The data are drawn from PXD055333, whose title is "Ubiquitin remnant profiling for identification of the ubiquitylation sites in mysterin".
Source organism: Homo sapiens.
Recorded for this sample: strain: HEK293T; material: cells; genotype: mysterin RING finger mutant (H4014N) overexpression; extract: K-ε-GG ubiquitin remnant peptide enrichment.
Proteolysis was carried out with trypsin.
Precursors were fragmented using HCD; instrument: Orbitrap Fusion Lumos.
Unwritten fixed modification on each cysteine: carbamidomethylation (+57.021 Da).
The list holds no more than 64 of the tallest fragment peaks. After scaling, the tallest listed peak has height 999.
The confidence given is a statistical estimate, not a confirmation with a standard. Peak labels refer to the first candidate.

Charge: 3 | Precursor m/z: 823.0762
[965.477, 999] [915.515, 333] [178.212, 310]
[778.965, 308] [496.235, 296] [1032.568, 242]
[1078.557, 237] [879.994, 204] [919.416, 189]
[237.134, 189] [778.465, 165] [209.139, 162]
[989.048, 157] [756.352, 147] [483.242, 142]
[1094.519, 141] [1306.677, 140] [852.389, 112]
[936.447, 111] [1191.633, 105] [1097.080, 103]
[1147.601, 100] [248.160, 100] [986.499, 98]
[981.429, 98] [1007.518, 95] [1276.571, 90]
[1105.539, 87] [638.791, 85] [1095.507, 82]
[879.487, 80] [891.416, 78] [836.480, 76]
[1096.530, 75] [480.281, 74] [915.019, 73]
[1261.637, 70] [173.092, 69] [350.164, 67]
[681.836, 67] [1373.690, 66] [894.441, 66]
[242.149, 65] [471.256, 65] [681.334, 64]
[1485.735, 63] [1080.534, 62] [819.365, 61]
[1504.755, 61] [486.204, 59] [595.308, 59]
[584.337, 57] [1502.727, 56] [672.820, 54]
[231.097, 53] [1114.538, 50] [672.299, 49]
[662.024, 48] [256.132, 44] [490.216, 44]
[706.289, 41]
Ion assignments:
mz,ion
480.281,y(4)
595.308,y(5) +D
965.477,y(8) +PCL
483.242,y(8)^2
1078.557,y(9) +L
1191.633,y(10) +I
1306.677,y(11) +D
986.499,y(15)^2
237.134,b(2) +HV
496.235,b(4) +MQ
756.352,b(6) +PY
919.416,b(7) +Y
1276.571,b(9) +K(gg)D
638.791,b(9)^2
1502.727,b(11) +IL
350.164,b(3)-H2O
1485.735,b(11)-NH3
1095.507,b(17)-H2O^2
209.139,a(2)
891.416,a(7)
471.256,int. K(gg)DI
486.204,int. PCLD
584.337,int. K(gg)DIL
706.289,int. PCLDGY
894.441,int. PYYK(gg)DI
Suggested sequence: HVMQPYYK(gg)DILPCLDGYLK [0.99]
PTMs: a diglycine remnant of ubiquitin on K8
Precursor mass error: -0.3 ppm
Matched intensity: 48%
Bonds covered: 10 of 18
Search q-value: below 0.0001